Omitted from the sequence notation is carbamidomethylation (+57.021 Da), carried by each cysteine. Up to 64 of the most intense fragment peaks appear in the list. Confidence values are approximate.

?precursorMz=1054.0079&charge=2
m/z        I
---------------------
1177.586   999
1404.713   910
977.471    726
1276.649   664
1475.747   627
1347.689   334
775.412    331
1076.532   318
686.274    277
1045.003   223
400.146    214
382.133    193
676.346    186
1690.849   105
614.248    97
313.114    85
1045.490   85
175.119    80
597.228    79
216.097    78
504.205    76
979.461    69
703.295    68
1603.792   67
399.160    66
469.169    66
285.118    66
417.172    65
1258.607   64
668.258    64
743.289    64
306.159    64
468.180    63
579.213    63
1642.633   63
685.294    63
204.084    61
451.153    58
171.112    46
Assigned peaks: y1 (175.119), y2 (306.159), y5 (676.346), y6 (775.412), y8 (977.471), y9 (1076.532), y10 (1177.586), y11 (1276.649), y12 (1347.689), y13 (1404.713), y14 (1475.747), y15 (1603.792), y16 (1690.849), b2 (216.097), b5 (417.172), b6 (504.205), b8 (703.295), b4-NH3 (313.114), b5-H2O (399.160), b5-NH3 (400.146), b7-H2O (614.248), b8-H2O (685.294), b8-NH3 (686.274), b9-NH3 (743.289), p-H2O^2 (1045.003), p-NH3^2 (1045.490), internal AV (171.112)
Rank 1: QSGGSSQAGAVTVSDVQELMR
Certainty: very strong
Other candidates: none close
Calculated mass: 2106.0011 Da
Error: +0.0 ppm
Explained intensity: 88%
Source protein: 26S proteasome non-ATPase regulatory subunit 9 (PSMD9, G7N617)
Location: 8-28
Taxon: Macaca mulatta
Precursor neutral mass: 2106.001 Da
Residues the ladder does not order: Q1-S2, G3-S5, S14-D15, Q17-L19

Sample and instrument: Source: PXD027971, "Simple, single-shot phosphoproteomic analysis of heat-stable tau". The study covers Macaca mulatta and Rattus norvegicus. Sample conditions: material: dorsolateral prefrontal cortex; time: 28.6 years of age; age group: aged; extract: heat-stable fraction, total lysate (unenriched). The protein sample was treated with trypsin for digestion. Source instrument: Q Exactive.